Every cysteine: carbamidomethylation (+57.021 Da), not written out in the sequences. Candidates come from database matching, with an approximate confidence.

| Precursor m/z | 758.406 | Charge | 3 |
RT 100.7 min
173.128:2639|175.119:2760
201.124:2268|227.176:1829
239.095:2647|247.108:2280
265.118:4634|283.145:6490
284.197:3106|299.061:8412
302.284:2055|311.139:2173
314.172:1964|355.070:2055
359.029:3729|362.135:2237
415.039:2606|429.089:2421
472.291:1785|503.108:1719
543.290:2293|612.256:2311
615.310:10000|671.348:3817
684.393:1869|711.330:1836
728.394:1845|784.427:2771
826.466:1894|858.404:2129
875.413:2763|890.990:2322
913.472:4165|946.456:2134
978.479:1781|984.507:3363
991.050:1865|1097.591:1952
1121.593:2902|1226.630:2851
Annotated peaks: y5 at 543.290 | y6 +Q at 671.348 | y7 +I at 784.427 | y8 +E at 913.472 | y9 +A at 984.507 | y10 +L at 1097.591 | y11 +E at 1226.630 | y15++ at 826.466 | y16++ +E at 890.990 | y18++ +SI at 991.050 | b3-H2O at 362.135 | a2 at 265.118 | int IEA at 314.172
Sequences that fit:
1) EYSIEAILKELAEIQNQGPK: 99%
Modified residues: none
Elemental formula: C101H165N25O34
Calculated monoisotopic mass: 2272.1951 Da
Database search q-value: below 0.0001
Source protein: DNA recombination-mediator protein A (Esi_0031_0116, D8LKY0)
Protein's organism: Ectocarpus siliculosus
Observed mass: 2272.196 Da
Order taken from the database: E1-Y2, S3-I4, A6-K9, N16-K20

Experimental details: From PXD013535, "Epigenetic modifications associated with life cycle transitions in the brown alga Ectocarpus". organism=Ectocarpus siliculosus. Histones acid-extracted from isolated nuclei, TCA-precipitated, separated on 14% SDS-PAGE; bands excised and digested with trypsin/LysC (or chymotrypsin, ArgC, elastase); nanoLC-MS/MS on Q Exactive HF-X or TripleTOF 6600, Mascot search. The sample: strain: Ec32; material: histones from isolated nuclei; extract: acid-extracted histones, SDS-PAGE gel band, protease digest. Proteolysis: trypsin. Recorded with HCD fragmentation (instrument: Q Exactive HF-X).